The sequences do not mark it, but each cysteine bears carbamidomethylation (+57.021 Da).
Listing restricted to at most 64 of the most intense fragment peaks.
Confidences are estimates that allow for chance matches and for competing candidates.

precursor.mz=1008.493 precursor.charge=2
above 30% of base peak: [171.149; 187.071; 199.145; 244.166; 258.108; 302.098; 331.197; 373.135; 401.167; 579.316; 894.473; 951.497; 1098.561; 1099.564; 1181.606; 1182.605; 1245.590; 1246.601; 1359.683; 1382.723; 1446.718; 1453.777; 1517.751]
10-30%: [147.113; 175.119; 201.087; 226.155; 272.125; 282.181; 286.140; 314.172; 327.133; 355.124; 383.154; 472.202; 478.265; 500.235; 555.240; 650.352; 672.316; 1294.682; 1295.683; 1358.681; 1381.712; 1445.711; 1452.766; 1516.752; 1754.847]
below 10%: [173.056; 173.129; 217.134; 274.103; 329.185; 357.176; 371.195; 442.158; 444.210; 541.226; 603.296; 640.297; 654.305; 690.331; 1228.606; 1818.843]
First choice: VVDGEASLM[Oxidation]FGPFATFSPK
Confidence: 0.99
Mods: oxidation on M9
Chemical formula: C93H138N20O28S
Calculated mass: 2014.9710 Da
Backbone bonds with an ion: 16 of 18
Protein match: Probable malate:quinone oxidoreductase (mqo, A0A4Y4B1B1)
Location: 304-322
Measured neutral mass: 2014.971 Da
Peaks accounted for: 147.113 (y1) | 244.166 (y2) | 331.197 (y3) | 478.265 (y4) | 579.316 (y5) | 650.352 (y6) | 894.473 (y8) | 951.497 (y9) | 1098.561 (y10) | 1245.590 (y11) | 1358.681 (y12) | 1445.711 (y13) | 1516.752 (y14) | 199.145 (b2) | 314.172 (b3) | 371.195 (b4) | 500.235 (b5) | 226.155 (y2-H2O) | 1181.606 (y11-CH4SO) | 1294.682 (y12-CH4SO) | 1381.712 (y13-CH4SO) | 640.297 (b7-H2O) | 171.149 (a2) | 173.056 (internal DG) | 187.071 (internal GE) | 201.087 (internal EA) | 258.108 (internal GEA) | 272.125 (internal VDG) | 302.098 (internal DGE) | 373.135 (internal DGEA) | 401.167 (internal VDGE) | 1246.601 (y11 M+1)

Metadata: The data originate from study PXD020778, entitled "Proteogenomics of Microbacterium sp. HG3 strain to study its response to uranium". The sample under study is from Microbacterium sp. Proteins were digested with trypsin. Instrument of acquisition: Q Exactive HF.